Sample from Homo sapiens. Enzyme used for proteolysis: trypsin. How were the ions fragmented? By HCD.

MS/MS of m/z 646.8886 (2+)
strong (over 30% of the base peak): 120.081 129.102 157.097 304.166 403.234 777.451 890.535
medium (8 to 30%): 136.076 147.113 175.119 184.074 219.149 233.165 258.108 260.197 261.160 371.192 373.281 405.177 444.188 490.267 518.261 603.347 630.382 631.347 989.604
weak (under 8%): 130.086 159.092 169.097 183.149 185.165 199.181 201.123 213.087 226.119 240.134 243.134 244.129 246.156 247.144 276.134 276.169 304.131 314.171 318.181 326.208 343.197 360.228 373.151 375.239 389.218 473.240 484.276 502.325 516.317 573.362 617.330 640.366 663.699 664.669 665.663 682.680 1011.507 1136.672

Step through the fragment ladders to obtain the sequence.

Neutral mass 1291.763 Da (precursor m/z 646.8886, 2+).

y ions in order from the C-terminus, measured from water plus a proton (19.018):
y1 147.113: +128.095 = K
y2 260.197: +113.084 = L/I
y3 373.281: +113.084 = L/I
y4 502.325: +129.044 = E
y5 573.362: +71.037 = A
y6 630.382: +57.020 = G
y7 777.451: +147.069 = F
y8 890.535: +113.084 = L/I
y9 989.604: +99.069 = V
y10 1136.672: +147.068 = F
Beyond the last y ion, up to the whole peptide (MH+): 156.10 = a gap that may be R, or G + V (this step gives no order)

Stepping through the b ions from the N-terminus, beginning from a proton (1.007):
b(n) 157.097: +156.090 = a gap that may be R, or G + V (this step gives no order)
b(n) 304.166: +147.069 = F
b(n) 403.234: +99.068 = V
b(n) 516.317: +113.083 = L/I

Putting the steps together: <156.090>FVLFGAELLK. This is not a full sequence. L is written for L/I.

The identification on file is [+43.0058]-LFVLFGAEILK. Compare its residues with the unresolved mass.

[+43.0058]-L weighs 156.090, for the gap of 156.090.
Peptide mass: 1291.754 Da (calculated).

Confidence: confident
Fragment matches:
ion	m/z
y1	147.113
y2	260.197
y3	373.281
y4	502.325
y5	573.362
y6	630.382
y7	777.451
y8	890.535
y9	989.604
y10	1136.672
b1	157.097
b2	304.166
b3	403.234
b4	516.317
y1-NH3	130.086
a1	129.102
a2	276.169
a3	375.239
FV-CO internal	219.149
LF-CO internal	233.165
EI internal	243.134
FV internal	247.144
GAE internal	258.108
LF internal	261.160
FGA internal	276.134
AEI internal	314.171
LFG internal	318.181
FVL internal	360.228
GAEI internal	371.192
LFGA internal	389.218
FGAE internal	405.177
imm F	120.081